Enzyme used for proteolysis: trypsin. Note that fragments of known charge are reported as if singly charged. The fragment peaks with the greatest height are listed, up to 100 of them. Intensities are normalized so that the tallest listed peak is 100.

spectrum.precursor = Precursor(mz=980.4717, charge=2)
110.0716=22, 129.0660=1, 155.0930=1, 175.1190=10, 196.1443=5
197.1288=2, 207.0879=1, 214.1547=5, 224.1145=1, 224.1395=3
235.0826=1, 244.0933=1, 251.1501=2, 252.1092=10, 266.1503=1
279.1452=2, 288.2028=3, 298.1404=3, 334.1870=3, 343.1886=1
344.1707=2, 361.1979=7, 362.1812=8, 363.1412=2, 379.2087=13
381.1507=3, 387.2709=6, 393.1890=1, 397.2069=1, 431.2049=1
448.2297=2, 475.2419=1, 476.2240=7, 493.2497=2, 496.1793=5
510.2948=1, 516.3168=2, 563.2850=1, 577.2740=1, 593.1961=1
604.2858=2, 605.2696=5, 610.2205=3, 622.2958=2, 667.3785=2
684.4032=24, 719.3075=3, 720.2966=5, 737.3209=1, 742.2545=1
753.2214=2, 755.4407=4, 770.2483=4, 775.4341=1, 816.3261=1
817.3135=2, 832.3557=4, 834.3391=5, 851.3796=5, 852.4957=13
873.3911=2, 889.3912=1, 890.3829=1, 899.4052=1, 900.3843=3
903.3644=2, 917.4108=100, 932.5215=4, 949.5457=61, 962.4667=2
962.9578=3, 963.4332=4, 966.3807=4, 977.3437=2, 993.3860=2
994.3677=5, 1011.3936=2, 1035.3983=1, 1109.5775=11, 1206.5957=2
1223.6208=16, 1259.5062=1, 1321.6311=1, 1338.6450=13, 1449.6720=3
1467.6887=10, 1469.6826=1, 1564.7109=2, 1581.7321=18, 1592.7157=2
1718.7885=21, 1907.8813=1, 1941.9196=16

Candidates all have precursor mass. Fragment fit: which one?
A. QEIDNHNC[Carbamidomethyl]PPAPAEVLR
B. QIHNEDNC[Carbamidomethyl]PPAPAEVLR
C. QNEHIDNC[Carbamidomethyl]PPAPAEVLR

Chosen: B (QIHNEDNC[Carbamidomethyl]PPAPAEVLR).

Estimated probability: 0.99
Matched peaks:
ion	m/z
imm(H)	110.0716
y1	175.1190
a2	214.1547
int(HN-CO)	224.1145
b2-H2O	224.1395
int(NE)	244.0933
int(IH)	251.1501
int(HN)	252.1092
int(PPA)	266.1503
y2	288.2028
int(PAE)	298.1404
b3-H2O	361.1979
b3-NH3	362.1812
int(HNE-H2O)	363.1412
b3	379.2087
int(HNE)	381.1507
y3	387.2709
int(PAEV)	397.2069
b4-H2O	475.2419
b4-NH3	476.2240
b4	493.2497
int(HNED)	496.1793
int(PAEVL)	510.2948
y4	516.3168
int(PPAPAE)	563.2850
b5-H2O	604.2858
b5-NH3	605.2696
b5	622.2958
y6-NH3	667.3785
y6	684.4032
b6-H2O	719.3075
b6-NH3	720.2966
b6	737.3209
y7	755.4407
b7-NH3	834.3391
y8	852.4957
y9-NH3	932.5215
y9	949.5457
b8-H2O	993.3860
b8-NH3	994.3677
b8	1011.3936
y10	1109.5775
y11-NH3	1206.5957
y11	1223.6208
b11-NH3	1259.5062
y12-NH3	1321.6311
y12	1338.6450
y13-H2O	1449.6720
y13	1467.6887
y14-NH3	1564.7109
y14	1581.7321
y15	1718.7885